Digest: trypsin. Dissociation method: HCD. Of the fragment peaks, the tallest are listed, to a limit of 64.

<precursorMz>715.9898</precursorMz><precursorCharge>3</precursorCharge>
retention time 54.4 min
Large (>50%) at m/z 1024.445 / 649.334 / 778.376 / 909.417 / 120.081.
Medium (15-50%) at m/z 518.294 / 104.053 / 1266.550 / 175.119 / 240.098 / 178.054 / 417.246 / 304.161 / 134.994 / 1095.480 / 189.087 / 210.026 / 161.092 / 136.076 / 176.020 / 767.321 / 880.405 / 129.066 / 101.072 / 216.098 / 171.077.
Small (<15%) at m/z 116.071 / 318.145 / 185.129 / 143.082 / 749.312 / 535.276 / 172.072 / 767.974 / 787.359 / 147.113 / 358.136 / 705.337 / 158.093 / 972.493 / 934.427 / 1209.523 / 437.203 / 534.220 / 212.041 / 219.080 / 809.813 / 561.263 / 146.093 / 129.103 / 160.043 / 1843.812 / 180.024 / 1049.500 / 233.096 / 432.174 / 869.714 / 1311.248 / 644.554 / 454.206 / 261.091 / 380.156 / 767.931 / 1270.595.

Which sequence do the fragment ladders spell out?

The neutral mass is 2144.948 Da for the 3+ precursor at m/z 715.9898.

y-ion series, C-terminus onward, starting at 19.018 (water plus a proton):
y1 175.119: +156.101 = R
y2 304.161: +129.042 = E
y3 417.246: +113.085 = L/I
y4 518.294: +101.048 = T
y5 649.334: +131.040 = M
y6 778.376: +129.042 = E
y7 909.417: +131.041 = M
y8 1024.445: +115.028 = D
y9 1095.480: +71.035 = A
y10 1209.523: +114.043 = N
y11 1266.550: +57.027 = G
Mass difference, last y ion to MH+: 879.40 = a gap (residues unknown)

We read the b series from the N-terminus, starting from a proton (1.007):
b2 189.087: +188.080 = a gap, perhaps G + M, or S + T
b4 437.203: +248.116 = a gap, perhaps F + T
b ion 767.321: +330.118 = a gap (residues unknown)
b ion 880.405: +113.084 = L/I

Combined: [188.080 Da][248.116 Da][330.118 Da]LGNADMEMTLER. These steps give only the mass of each gap. Read L as L or I.

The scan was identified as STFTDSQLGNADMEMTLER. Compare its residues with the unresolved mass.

188.080 = ST (calculated 188.080)
248.116 = FT (calculated 248.116)
330.118 = DSQ (calculated 330.118)
Whole peptide: calculated 2144.935 Da, measured 2144.948.

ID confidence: 0.99
What each peak is: 101.072 Q immonium | 104.053 M immonium | 120.081 F immonium | 158.093 y1-NH3 | 161.092 a2 | 171.077 b2-H2O | 172.072 int GN | 175.119 y1 | 189.087 b2 | 216.098 int SQ | 233.096 int MT | 261.091 int ME | 304.161 y2 | 318.145 b3-H2O | 358.136 int GNAD | 417.246 y3 | 432.174 int TDSQ | 437.203 b4 | 518.294 y4 | 534.220 b5-H2O | 649.334 y5 | 749.312 b7-H2O | 767.321 b7 | 778.376 y6 | 880.405 b8 | 909.417 y7 | 1024.445 y8 | 1095.480 y9 | 1209.523 y10 | 1266.550 y11